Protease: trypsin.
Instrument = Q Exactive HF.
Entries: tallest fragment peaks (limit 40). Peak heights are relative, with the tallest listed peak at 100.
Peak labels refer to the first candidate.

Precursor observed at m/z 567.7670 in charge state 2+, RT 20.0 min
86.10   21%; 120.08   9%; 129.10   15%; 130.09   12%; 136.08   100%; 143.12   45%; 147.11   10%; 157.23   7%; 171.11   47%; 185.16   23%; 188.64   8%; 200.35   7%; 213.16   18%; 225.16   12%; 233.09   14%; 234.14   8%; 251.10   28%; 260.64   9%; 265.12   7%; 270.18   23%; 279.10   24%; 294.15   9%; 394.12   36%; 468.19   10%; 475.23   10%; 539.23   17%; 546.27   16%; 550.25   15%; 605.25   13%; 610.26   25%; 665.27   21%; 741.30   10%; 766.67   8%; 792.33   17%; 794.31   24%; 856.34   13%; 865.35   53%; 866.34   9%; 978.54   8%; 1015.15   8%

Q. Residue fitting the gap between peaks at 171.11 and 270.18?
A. Difference 99.07, in line with valine (V) (residue mass 99.07).

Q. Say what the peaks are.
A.
| m/z | ion |
|---|---|
| 86.10 | immonium L/I |
| 129.10 | y1-H2O |
| 130.09 | y1-NH3 |
| 143.12 | a2 |
| 147.11 | y1 |
| 171.11 | b2 |
| 234.14 | y2 |
| 270.18 | b3 |
| 550.25 | y6 |
| 665.27 | y7 |
| 794.31 | y8 |
| 865.35 | y9 |

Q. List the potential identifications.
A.
* GLVAEDSGGDSK (0.99)

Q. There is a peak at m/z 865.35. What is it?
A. The peak at m/z 865.35 comes from y9, that is, the last 9 residues (AEDSGGDSK), charge 1+.

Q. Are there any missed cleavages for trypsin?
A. None were missed.

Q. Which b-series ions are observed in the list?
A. b2 and b3.

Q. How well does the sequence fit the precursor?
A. m/z calculated: 567.7673. Resulting error: -0.5 ppm.